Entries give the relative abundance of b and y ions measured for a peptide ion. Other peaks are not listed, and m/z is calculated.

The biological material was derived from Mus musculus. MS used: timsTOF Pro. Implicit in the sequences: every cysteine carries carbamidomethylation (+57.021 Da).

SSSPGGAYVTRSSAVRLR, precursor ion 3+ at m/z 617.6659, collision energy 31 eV
* 444.304 -> 1 "y3"
* 523.315 -> 8 "y9²⁺"
* 543.373 -> 2 "y4"
* 544.236 -> 10 "b7"
* 572.849 -> 16 "y10²⁺"
* 614.410 -> 9 "y5"
* 619.294 -> 15 "b13²⁺"
* 654.381 -> 16 "y11²⁺"
* 689.899 -> 11 "y12²⁺"
* 718.410 -> 22 "y13²⁺"
* 746.921 -> 69 "y14²⁺"
* 782.397 -> 8 "b16²⁺"
* 795.447 -> 100 "y15²⁺"
* 806.368 -> 5 "b9"
* 838.939 -> 8 "b17²⁺"
* 838.963 -> 26 "y16²⁺"
* 882.479 -> 15 "y17²⁺"

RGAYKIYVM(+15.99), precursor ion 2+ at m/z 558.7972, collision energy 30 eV
* 428.185 -> 26 "y3"
* 448.230 -> 28 "b4"
* 541.269 -> 23 "y4"
* 576.325 -> 47 "b5"
* 669.364 -> 4 "y5"
* 689.409 -> 100 "b6"
* 852.473 -> 38 "b7"
* 951.541 -> 40 "b8"
* 960.486 -> 7 "y8"

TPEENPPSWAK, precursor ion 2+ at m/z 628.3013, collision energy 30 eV
* 328.150 -> 62 "b3"
* 457.193 -> 65 "b4"
* 571.236 -> 94 "b5"
* 588.314 -> 26 "y5"
* 668.289 -> 71 "b6"
* 685.367 -> 100 "y6"
* 799.410 -> 21 "y7"
* 852.373 -> 9 "b8"
* 928.452 -> 37 "y8"
* 1038.453 -> 56 "b9"
* 1057.495 -> 52 "y9"

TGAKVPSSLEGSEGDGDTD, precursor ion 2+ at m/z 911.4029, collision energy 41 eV
* 457.277 -> 72 "b5"
* 522.168 -> 85 "y5"
* 554.330 -> 69 "b6"
* 579.189 -> 83 "y6"
* 641.362 -> 13 "b7"
* 708.232 -> 70 "y7"
* 728.394 -> 27 "b8"
* 795.264 -> 58 "y8"
* 841.478 -> 100 "b9"
* 852.285 -> 66 "y9"
* 970.520 -> 61 "b10"
* 981.328 -> 14 "y10"
* 1094.412 -> 14 "y11"

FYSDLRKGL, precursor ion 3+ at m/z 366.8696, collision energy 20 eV
* 311.139 -> 21 "b2"
* 317.218 -> 23 "y3"
* 351.219 -> 24 "y6²⁺"
* 391.695 -> 18 "b6²⁺"
* 394.735 -> 47 "y7²⁺"
* 398.171 -> 14 "b3"
* 473.319 -> 19 "y4"
* 476.267 -> 100 "y8²⁺"
* 513.198 -> 13 "b4"
* 586.404 -> 62 "y5"
* 701.430 -> 17 "y6"
* 788.462 -> 31 "y7"

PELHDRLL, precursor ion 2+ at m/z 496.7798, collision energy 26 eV
* 340.187 -> 44 "b3"
* 401.287 -> 19 "y3"
* 477.246 -> 10 "b4"
* 516.314 -> 59 "y4"
* 592.273 -> 17 "b5"
* 653.373 -> 100 "y5"
* 748.374 -> 4 "b6"
* 766.457 -> 86 "y6"
* 861.458 -> 16 "b7"
* 895.500 -> 43 "y7"

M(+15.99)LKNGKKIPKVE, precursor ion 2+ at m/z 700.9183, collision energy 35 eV
* 375.224 -> 30 "y3"
* 389.222 -> 8 "b3"
* 472.277 -> 100 "y4"
* 503.265 -> 12 "b4"
* 560.286 -> 8 "b5"
* 585.361 -> 55 "y5"
* 688.381 -> 17 "b6"
* 713.456 -> 16 "y6"
* 816.476 -> 43 "b7"
* 841.551 -> 25 "y7"
* 898.572 -> 8 "y8"
* 929.560 -> 55 "b8"
* 1012.615 -> 27 "y9"

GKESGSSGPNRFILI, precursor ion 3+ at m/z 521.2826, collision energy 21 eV
* 402.198 -> 24 "b4"
* 436.771 -> 22 "y7²⁺"
* 505.338 -> 14 "y4"
* 529.255 -> 16 "b11²⁺"
* 546.252 -> 13 "b6"
* 602.789 -> 80 "b12²⁺"
* 633.284 -> 29 "b7"
* 659.331 -> 64 "b13²⁺"
* 661.440 -> 11 "y5"
* 690.305 -> 15 "b8"
* 715.873 -> 100 "b14²⁺"
* 775.482 -> 2 "y6"
* 872.535 -> 10 "y7"
* 1016.589 -> 5 "y9"

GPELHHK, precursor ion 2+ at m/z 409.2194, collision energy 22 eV
* 397.208 -> 37 "b4"
* 421.231 -> 64 "y3"
* 534.267 -> 49 "b5"
* 534.315 -> 87 "y4"
* 663.357 -> 100 "y5"
* 671.326 -> 52 "b6"
* 760.410 -> 52 "y6"

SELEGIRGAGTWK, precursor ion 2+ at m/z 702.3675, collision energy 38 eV
* 330.166 -> 49 "b3"
* 333.192 -> 100 "y2"
* 459.209 -> 61 "b4"
* 491.261 -> 40 "y4"
* 516.230 -> 68 "b5"
* 629.314 -> 47 "b6"
* 775.421 -> 36 "y7"
* 842.437 -> 10 "b8"
* 913.474 -> 50 "b9"
* 945.526 -> 54 "y9"
* 970.495 -> 62 "b10"
* 1071.543 -> 33 "b11"
* 1074.569 -> 60 "y10"

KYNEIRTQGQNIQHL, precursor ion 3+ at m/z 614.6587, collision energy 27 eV
* 402.722 -> 34 "b6²⁺"
* 535.251 -> 24 "b4"
* 624.346 -> 46 "y5"
* 654.363 -> 43 "y11²⁺"
* 666.836 -> 47 "b11²⁺"
* 718.884 -> 26 "y12²⁺"
* 723.378 -> 34 "b12²⁺"
* 775.905 -> 42 "y13²⁺"
* 787.408 -> 100 "b13²⁺"
* 804.436 -> 37 "b6"
* 809.426 -> 34 "y7"
* 857.437 -> 97 "y14²⁺"
* 1090.564 -> 17 "b9"

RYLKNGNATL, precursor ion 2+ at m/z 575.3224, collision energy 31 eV
* 304.187 -> 81 "y3"
* 320.172 -> 50 "b2"
* 433.256 -> 65 "b3"
* 561.351 -> 50 "b4"
* 589.294 -> 52 "y6"
* 675.394 -> 42 "b5"
* 717.389 -> 100 "y7"
* 732.415 -> 52 "b6"
* 830.473 -> 43 "y8"
* 846.458 -> 72 "b7"
* 917.495 -> 21 "b8"
* 1018.543 -> 24 "b9"